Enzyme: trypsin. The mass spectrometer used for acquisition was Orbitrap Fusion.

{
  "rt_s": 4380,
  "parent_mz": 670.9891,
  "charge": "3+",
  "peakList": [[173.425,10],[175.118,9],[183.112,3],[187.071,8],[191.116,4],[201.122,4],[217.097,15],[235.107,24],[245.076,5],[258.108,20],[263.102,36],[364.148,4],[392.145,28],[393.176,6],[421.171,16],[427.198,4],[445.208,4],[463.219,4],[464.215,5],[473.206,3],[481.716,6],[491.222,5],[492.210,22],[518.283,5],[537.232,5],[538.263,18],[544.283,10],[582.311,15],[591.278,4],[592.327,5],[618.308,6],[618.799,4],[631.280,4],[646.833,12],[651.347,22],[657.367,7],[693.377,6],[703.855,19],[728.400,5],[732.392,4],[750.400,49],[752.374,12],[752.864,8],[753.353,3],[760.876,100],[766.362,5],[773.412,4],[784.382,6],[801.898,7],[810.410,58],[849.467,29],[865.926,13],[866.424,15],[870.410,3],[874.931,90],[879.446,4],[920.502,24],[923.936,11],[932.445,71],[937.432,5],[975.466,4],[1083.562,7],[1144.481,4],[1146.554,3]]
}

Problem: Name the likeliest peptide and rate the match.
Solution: {"FDEVNNEQREVIYAER": "99%"}

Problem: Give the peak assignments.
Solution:
760.88: y12^2
874.93: y14^2
932.45: y15^2
810.41: y13^2
263.10: b2
392.15: b3
235.11: a2
651.35: y5
258.11: internal-EQ
703.86: y11^2
538.26: y4
582.31: y9^2
866.42: y14-NH3^2
865.93: y14-H2O^2
646.83: y10^2
923.94: y15-NH3^2
175.12: y1
801.90: y13-NH3^2
245.08: internal-DE
518.28: y8^2
364.15: a3
631.28: b10^2
473.21: b4-H2O

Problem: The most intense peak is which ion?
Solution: m/z 760.876 is labelled y12^2, which refers to the last 12 residues (NNEQREVIYAER), charge 2+.